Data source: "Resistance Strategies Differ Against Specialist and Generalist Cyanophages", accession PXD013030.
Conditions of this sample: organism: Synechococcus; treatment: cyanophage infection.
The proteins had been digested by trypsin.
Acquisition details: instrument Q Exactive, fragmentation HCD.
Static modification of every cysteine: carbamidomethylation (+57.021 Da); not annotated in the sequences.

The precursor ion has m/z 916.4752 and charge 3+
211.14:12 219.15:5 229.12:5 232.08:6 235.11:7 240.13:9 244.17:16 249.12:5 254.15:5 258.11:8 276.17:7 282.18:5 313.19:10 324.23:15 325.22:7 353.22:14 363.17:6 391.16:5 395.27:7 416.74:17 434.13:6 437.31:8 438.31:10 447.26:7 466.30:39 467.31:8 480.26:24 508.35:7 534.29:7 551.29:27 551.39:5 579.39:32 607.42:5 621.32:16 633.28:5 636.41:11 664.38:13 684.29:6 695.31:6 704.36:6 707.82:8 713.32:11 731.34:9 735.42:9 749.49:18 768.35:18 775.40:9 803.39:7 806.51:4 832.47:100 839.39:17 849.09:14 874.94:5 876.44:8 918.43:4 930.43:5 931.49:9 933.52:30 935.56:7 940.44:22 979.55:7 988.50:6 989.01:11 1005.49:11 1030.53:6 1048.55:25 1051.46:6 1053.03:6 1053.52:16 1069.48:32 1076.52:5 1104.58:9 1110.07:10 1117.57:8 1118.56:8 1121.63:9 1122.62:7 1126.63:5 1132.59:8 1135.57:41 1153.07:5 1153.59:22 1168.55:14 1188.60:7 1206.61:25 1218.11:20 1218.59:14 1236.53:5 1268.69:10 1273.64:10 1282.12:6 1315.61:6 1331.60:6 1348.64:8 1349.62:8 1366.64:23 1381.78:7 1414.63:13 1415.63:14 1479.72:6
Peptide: AAPLLIGLGEGEFLCASDTPALAGFTR 99%
Modifications: only the fixed ones | Calculated mass: 2746.4000 Da | Measured neutral mass: 2746.404 Da
Fragment annotation: 832.47: y8, 1135.57: y11, 466.30: b5, 579.39: b6, 933.52: y9, 551.29: y5, 1048.55: y10, 1206.61: y12, 480.26: y4, 1366.64: y13, 749.49: b8, 416.74: y8++, 324.23: int PLL, 353.22: b4, 664.38: y6, 211.14: int PL, 636.41: b7, 1268.69: b13, 438.31: a5, 313.19: int ALAG, 240.13: b3, 735.42: y7, 1117.57: y11-H2O, 437.31: int PLLI, 1118.56: y11-NH3, 1348.64: y13-H2O, 1349.62: y13-NH3, 1188.60: y12-H2O, 935.56: b10, 395.27: int APLL, 325.22: a4, 1381.78: b14, 276.17: y2, 1030.53: y10-H2O, 1479.72: y14, 232.08: int CA, 434.13: int CASD, 551.39: a6, 282.18: int APL, 607.42: int PLLIGL, 249.12: int FT, 806.51: b9
Probably co-isolated: AGNFGPSVWDEGLTFVETAM[Oxidation]SSGGSVK (3+, m/z 916.10): 534.29: y6, 621.32: y7, 768.35: y8, 839.39: y9, 940.44: y10, 1069.48: y11, 1168.55: y12